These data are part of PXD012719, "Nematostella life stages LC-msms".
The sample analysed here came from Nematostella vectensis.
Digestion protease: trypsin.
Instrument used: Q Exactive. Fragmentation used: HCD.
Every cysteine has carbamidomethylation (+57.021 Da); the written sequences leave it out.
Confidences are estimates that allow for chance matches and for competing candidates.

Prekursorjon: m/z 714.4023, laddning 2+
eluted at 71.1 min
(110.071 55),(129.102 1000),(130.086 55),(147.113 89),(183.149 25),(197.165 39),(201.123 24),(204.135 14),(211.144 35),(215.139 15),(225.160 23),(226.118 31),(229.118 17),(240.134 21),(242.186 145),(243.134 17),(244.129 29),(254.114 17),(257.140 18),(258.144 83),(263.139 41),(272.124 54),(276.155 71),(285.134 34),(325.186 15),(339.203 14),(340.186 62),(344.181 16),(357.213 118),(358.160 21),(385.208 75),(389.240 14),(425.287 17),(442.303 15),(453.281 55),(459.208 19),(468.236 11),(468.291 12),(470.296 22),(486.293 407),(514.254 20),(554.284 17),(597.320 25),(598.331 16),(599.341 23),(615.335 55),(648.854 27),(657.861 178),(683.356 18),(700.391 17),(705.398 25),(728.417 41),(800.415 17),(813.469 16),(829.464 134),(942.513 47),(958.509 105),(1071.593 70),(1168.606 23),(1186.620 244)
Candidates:
1) IKDLETLEPLEK: 0.99
Mods: none
Monoisotopic mass: 1426.7919 Da
Source protein: Acidic leucine-rich nuclear phosphoprotein 32 family member A (NEMVEDRAFT_v1g104042, A7S469)
Residues: 95-106
Protein's organism: Nematostella vectensis
Marked peaks:
129.102,y1-H2O
486.293,y4
1186.620,y10
657.861,y11 2+
242.186,b2
829.464,y7
357.213,b3
958.509,y8
147.113,y1
258.144,y2-H2O
276.155,y2
1071.593,y9
340.186,b3-NH3
615.335,y5
130.086,y1-NH3
942.513,b8
728.417,y6
211.144,int PL
244.129,int KD
648.854,y11-H2O 2+
705.398,precursor-H2O 2+
597.320,y5-H2O
183.149,int PL-CO
201.123,int DL-CO
225.160,b2-NH3
1168.606,y10-H2O
599.341,b5
470.296,b4
358.160,int DLE
459.208,int DLET
683.356,b6-NH3
700.391,b6
243.134,int LE
229.118,int DL
813.469,b7
344.181,int LET
215.139,int TL
442.303,a4
389.240,y3
339.203,b3-H2O